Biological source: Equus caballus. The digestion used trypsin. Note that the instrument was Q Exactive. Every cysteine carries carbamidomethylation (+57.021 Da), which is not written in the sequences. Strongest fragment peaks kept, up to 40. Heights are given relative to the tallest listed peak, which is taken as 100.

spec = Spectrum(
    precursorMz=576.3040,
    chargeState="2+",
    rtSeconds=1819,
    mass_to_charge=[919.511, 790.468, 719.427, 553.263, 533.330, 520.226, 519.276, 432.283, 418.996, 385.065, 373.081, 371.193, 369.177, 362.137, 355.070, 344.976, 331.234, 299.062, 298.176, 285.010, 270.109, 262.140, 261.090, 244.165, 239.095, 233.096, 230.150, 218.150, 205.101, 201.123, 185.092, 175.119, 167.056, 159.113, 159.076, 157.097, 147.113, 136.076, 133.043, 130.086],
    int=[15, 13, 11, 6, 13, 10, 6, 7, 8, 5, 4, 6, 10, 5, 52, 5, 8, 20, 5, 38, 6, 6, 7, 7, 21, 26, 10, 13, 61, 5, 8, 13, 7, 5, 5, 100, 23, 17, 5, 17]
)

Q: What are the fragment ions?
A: [(205.101, "a2"), (233.096, "b2"), (147.113, "y1"), (130.086, "y1-NH3"), (919.511, "y9"), (790.468, "y8"), (218.150, "y2"), (533.330, "y5"), (719.427, "y7"), (331.234, "y3"), (432.283, "y4"), (201.123, "y2-NH3"), (362.137, "b3")]

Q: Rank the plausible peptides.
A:
#1 TMEASVTTIAK (very strong, 99%)

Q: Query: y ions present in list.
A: y1, y2, y3, y4, y5, y7, y8 and y9.

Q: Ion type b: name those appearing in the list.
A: b2 and b3.

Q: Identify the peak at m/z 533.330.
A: Assignment for m/z 533.330: y5, i.e. the last 5 residues (TTIAK), charge 1+.